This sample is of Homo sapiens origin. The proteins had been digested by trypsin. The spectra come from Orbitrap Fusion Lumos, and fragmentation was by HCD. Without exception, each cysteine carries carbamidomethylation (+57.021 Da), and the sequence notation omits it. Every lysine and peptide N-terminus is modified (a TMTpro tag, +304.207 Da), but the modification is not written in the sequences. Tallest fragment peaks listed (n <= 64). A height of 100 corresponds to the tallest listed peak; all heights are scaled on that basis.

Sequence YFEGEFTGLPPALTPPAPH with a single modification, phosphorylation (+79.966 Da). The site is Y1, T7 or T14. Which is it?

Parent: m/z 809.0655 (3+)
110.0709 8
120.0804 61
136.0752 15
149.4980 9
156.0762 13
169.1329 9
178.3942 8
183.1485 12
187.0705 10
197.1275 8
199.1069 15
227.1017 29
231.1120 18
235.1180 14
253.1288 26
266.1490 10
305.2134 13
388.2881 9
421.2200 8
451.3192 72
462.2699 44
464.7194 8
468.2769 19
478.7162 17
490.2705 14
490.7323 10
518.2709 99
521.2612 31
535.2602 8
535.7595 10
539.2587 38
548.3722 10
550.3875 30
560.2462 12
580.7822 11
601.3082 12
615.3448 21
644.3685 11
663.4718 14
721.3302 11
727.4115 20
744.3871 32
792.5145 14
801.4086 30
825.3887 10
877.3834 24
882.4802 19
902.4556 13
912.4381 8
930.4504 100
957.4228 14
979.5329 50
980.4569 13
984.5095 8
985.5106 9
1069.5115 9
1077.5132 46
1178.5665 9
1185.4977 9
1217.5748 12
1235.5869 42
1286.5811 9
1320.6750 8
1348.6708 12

Evidence: y10++ at 539.2587, y9 at 980.4569 and b8 at 1235.5869. Fits T14. Does not fit T7. A fit to b5 at 930.4504, b6 at 1077.5132 and b8 at 1235.5869 is obtained with T14 and not with Y1. Assigned site T14: YFEGEFTGLPPALT(+79.97)PPAPH.

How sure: 99%
Matched peaks: 930.4504 [b5] | 518.2709 [y5] | 120.0804 [imm. F] | 979.5329 [y10-H3PO4] | 1077.5132 [b6] | 1235.5869 [b8] | 539.2587 [y10++] | 744.3871 [b3] | 801.4086 [b4] | 253.1288 [y2] | 615.3448 [b2] | 882.4802 [y9-H3PO4] | 468.2769 [b1] | 136.0752 [imm. Y] | 490.2705 [y10-H3PO4++] | 235.1180 [y2-H2O] | 902.4556 [a5] | 305.2134 [tag ion] | 980.4569 [y9] | 156.0762 [y1] | 601.3082 [y6-H3PO4] | 1217.5748 [b8-H2O] | 1348.6708 [b9] | 560.2462 [internal-PPALT(+79.97)] | 490.7323 [y9++] | 187.0705 [internal-EG] | 266.1490 [internal-PPA] | 1178.5665 [b7] | 1320.6750 [a9] | 912.4381 [b5-H2O] | 110.0709 [imm. H] | 421.2200 [y4]